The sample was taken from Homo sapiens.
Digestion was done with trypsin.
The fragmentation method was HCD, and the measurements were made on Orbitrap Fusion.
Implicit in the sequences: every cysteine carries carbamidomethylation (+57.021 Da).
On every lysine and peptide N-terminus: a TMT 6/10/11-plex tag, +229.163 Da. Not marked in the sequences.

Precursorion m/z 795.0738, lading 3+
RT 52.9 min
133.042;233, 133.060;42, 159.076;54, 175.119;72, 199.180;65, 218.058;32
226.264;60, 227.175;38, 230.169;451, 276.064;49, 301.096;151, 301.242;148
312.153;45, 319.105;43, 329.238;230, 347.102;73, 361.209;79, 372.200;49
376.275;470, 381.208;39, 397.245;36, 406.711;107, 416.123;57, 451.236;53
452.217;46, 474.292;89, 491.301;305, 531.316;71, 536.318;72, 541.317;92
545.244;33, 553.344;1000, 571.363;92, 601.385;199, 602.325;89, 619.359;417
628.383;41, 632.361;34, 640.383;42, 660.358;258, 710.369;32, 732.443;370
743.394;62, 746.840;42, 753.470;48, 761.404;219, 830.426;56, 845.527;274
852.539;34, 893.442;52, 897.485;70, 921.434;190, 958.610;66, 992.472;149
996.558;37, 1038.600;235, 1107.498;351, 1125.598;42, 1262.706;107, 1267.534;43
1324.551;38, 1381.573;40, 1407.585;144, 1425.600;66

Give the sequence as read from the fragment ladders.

Taking the precursor at m/z 795.0738 with its charge of 3+, we get a neutral mass of 2382.200 Da.

With water plus a proton (19.018) as the starting point, the y ladder from the C-terminus reads:
y1 376.275: +357.257 = K(+229.16)
y2 491.301: +115.026 = D
y3 619.359: +128.058 = Q
y4 732.443: +113.084 = L/I
y5 845.527: +113.084 = L/I
y6 958.610: +113.083 = L/I
Beyond the last y ion, up to the whole peptide (MH+): 1424.60 = a gap of unknown composition

We read the b series from the N-terminus, starting from a proton (1.007):
b1 361.209: +360.202 = M with the terminal +229.16
b2 474.292: +113.083 = L/I
b3 531.316: +57.024 = G
b4 660.358: +129.042 = E
b5 761.404: +101.046 = T
b6 921.434: +160.030 = C(+57.02)
b7 992.472: +71.038 = A
b8 1107.498: +115.026 = D
b9 1267.534: +160.036 = C(+57.02)
b10 1324.551: +57.017 = G
b11 1425.600: +101.049 = T

Result: MLGETCADCGTILLQDK, 2382.200 Da (calculated). Caveat: nothing in these steps tells L from I.

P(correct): 99%
Assigned peaks:
imm. C(cam)	133.042
internal GT	159.076
internal IL-CO	199.180
internal CG	218.058
internal IL	227.175
intact tag	230.169
internal DC	276.064
internal CGT-H2O	301.096
internal CGT	319.105
internal CAD	347.102
b1	361.209
y1	376.275
b2	474.292
y2	491.301
b3	531.316
y3	619.359
a4	632.361
b4	660.358
y4	732.443
b5-H2O	743.394
b5	761.404
y5	845.527
a6	893.442
b6	921.434
y6	958.610
b7	992.472
b8	1107.498
b9	1267.534
b10	1324.551
b11-H2O	1407.585
b11	1425.600